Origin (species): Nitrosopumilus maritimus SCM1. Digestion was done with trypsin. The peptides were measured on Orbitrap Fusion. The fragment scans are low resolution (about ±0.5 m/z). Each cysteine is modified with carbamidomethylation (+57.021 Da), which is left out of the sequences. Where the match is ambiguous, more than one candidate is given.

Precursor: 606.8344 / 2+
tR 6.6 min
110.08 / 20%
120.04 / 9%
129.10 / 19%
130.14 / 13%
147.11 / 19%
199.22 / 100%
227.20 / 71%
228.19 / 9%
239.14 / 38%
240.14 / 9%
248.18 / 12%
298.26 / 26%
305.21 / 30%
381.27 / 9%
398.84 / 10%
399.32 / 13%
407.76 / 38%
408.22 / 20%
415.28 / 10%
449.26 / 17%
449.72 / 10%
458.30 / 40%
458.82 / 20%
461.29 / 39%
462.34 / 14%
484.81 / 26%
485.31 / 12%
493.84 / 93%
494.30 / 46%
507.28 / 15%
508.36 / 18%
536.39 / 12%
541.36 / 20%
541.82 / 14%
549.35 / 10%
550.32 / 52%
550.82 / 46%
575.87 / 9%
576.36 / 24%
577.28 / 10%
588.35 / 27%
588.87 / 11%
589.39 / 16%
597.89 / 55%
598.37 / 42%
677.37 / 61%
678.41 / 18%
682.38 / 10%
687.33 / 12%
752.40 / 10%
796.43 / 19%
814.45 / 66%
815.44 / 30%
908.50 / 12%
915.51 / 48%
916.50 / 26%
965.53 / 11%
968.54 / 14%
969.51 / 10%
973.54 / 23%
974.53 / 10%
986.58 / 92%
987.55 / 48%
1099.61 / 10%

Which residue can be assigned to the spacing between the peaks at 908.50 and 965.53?
Gap: 57.03 | Match: glycine (G) | Residue mass: 57.02

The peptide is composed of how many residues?
Peptide length = 12 residues.

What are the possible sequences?
* LLATHTDGVGTK - 0.99

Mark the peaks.
immonium H = 110.08, y1-H2O = 129.10, y1 = 147.11, a2 = 199.22, b2 = 227.20, y2 = 248.18, b3 = 298.26, y3 = 305.21, b4-H2O = 381.27, b4 = 399.32, y8++ = 407.76, y9++ = 458.30, y5 = 461.29, y5 isotope = 462.34, y10++ = 493.84, a5 = 508.36, b5 = 536.39, y11++ = 550.32, y6 = 576.36, y6 isotope = 577.28, parent-H2O++ = 597.89, y7 = 677.37, y7 isotope = 678.41, b7 = 752.40, y8-H2O = 796.43, y8 = 814.45, y8 isotope = 815.44, b9 = 908.50, y9 = 915.51, y9 isotope = 916.50, b10 = 965.53, y10-H2O = 968.54, y10 = 986.58, y10 isotope = 987.55, y11 = 1099.61

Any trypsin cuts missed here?
No, none.